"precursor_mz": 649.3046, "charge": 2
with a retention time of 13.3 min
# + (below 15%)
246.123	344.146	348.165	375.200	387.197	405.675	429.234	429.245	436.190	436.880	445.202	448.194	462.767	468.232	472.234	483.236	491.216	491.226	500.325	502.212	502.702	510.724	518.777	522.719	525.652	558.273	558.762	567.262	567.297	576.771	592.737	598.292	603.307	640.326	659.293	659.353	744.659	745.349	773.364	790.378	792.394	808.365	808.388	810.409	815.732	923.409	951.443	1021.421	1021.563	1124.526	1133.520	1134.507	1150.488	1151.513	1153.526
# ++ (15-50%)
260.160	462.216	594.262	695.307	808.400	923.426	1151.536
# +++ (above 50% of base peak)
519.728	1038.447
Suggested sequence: EAHQQTLDDLQ 99%
Molecular formula: C53H84N16O22
Monoisotopic mass: 1296.5946 Da
Intensity explained: 56%
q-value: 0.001
Neutral mass: 1296.595 Da
Fragment assignments:
- 260.160: y2
- 344.146: int. LDD
- 348.165: b6^2+
- 448.194: b4-H2O
- 462.216: b8^2+
- 510.724: b9-H2O^2+
- 519.728: b9^2+
- 567.262: b10-H2O^2+
- 594.262: b5
- 603.307: y5
- 695.307: b6
- 790.378: b7-H2O
- 808.400: b7
- 923.426: b8
- 1021.421: b9-NH3
- 1038.447: b9
- 1133.520: b10-H2O
- 1134.507: b10-NH3
- 1151.536: b10

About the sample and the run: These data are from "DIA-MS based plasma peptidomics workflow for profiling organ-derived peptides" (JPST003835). Species: Mus musculus. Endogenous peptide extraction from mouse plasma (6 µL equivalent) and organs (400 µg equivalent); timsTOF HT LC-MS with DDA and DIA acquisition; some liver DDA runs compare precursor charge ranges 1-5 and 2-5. Sample details: material: muscle; extract: endogenous peptide extract. Data were acquired on peptides that had not been treated with a protease. Spectrometer: timsTOF HT.